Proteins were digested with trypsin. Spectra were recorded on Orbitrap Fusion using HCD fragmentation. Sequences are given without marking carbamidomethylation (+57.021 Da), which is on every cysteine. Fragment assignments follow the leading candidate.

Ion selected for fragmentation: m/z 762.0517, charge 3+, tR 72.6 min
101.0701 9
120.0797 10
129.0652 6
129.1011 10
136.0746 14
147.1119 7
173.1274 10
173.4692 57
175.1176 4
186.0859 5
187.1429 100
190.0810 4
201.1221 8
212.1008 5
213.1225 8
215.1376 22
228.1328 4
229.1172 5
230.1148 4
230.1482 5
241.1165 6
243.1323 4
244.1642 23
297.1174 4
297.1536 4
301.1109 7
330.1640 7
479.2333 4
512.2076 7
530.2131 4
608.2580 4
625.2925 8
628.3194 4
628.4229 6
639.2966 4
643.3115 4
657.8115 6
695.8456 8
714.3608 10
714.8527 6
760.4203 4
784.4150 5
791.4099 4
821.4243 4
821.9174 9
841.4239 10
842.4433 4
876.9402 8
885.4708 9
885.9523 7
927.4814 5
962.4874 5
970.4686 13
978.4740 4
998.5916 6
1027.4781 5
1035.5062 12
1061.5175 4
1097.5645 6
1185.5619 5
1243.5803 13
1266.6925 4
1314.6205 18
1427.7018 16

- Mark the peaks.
  a(2) at 187.14, y(2) at 244.16, b(2) at 215.14, y(11) at 1314.62, y(12) at 1427.70, y(8) at 970.47, y(10) at 1243.58, y(18)²⁺ at 1035.51, y(7) at 841.42, y(12)²⁺ at 714.36, immonium F at 120.08, y(1)-H2O at 129.10, immonium Q at 101.07, y(15)-NH3²⁺ at 876.94, b(6)-H2O at 625.29, ID-CO internal at 201.12, y(1) at 147.11, b(3) at 330.16, DGQ internal at 301.11, y(11)²⁺ at 657.81, GQ internal at 186.09, ID internal at 229.12, y(6) at 784.42, IE internal at 243.13, y(14)²⁺ at 821.42

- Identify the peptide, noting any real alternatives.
  TIDGQQTIIACIEGHQFQPK, 99%

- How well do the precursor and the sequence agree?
  Referenced to the computed m/z of 762.0512, the error is +0.7 ppm.

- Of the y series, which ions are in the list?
  y1, y2, y6, y7, y8, y10, y11, y12, y14 and y18.